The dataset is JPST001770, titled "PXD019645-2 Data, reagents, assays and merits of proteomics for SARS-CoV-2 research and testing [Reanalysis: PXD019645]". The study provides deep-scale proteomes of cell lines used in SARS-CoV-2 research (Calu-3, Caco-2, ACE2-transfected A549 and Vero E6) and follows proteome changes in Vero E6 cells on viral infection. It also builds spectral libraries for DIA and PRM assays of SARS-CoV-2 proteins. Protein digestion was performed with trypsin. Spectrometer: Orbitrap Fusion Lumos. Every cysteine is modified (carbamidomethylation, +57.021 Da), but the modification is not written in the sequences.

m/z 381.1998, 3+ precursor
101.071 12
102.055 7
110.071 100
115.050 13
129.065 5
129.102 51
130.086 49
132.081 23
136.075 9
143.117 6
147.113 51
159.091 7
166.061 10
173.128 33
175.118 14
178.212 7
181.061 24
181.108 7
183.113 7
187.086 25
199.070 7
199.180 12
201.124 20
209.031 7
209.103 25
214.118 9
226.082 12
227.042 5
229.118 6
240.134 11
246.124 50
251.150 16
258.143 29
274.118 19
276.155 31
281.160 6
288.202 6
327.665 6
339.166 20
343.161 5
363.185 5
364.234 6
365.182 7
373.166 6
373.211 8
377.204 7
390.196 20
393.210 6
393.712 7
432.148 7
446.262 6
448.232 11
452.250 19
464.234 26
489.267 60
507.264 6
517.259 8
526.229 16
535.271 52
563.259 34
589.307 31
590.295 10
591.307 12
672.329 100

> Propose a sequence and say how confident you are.
QDLIHASTEK
Match confidence: 99%

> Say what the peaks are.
[(147.11, "y1"), (276.16, "y2"), (377.20, "y3"), (464.23, "y4"), (535.27, "y5"), (672.33, "y6"), (393.21, "y7++"), (507.26, "y9++"), (129.10, "y1-H2O"), (130.09, "y1-NH3"), (258.14, "y2-H2O"), (517.26, "y5-H2O"), (327.67, "y6-H2O++"), (226.08, "b2-H2O"), (339.17, "b3-H2O"), (452.25, "b4-H2O"), (589.31, "b5-H2O"), (590.30, "b5-NH3"), (101.07, "a1"), (181.11, "internal HA-CO"), (201.12, "internal DL-CO"), (209.10, "internal HA"), (229.12, "internal DL"), (251.15, "internal IH"), (364.23, "internal LIH"), (102.06, "immonium E"), (110.07, "immonium H")]

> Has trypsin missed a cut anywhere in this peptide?
There are none.

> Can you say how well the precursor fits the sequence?
Calc. m/z 381.1998, error +0.1 ppm.

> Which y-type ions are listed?
y1, y2, y3, y4, y5, y6, y7 and y9.